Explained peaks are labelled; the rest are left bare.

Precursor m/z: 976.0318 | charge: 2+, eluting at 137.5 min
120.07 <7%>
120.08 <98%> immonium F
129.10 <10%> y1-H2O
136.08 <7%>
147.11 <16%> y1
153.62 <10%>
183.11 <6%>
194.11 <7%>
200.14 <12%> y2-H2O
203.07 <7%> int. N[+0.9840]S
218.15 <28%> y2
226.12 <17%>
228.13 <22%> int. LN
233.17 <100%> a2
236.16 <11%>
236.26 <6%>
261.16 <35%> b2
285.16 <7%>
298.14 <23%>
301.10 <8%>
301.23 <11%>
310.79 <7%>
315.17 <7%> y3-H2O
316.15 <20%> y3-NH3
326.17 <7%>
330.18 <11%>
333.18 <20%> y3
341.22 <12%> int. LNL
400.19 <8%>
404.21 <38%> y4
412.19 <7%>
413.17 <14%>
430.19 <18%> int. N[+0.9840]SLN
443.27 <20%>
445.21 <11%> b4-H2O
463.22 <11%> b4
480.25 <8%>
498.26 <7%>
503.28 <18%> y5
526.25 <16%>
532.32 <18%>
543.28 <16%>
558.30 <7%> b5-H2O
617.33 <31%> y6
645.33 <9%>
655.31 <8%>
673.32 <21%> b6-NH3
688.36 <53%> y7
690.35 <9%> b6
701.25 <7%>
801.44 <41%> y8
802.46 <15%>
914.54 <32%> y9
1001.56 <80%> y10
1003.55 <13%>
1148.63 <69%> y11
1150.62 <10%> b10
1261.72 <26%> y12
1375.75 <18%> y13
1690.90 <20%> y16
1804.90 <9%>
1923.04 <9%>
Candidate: FIN[+0.9840]SLNLFSLLANVADAK 0.98
Mods: deamidation on N3
Stretches of unproven order: F1-I2, N3-S4

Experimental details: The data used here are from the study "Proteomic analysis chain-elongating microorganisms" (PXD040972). A chain-elongating enrichment culture dominated by Clostridium kluyveri was grown in batch bioreactors with ethanol as the only substrate (or with added acetate or butyrate) to test whether the catabolic stoichiometry shifts, for example to direct ethanol-to-hexanoate conversion. Whole-cell shotgun proteomics compared biomass from the inoculum with samples taken at the start of later metabolic phases of the ethanol-only batch, each injected in technical replicate. Proteolysis was carried out with trypsin. The peptide ions were fragmented by HCD; the mass spectrometer was Q Exactive.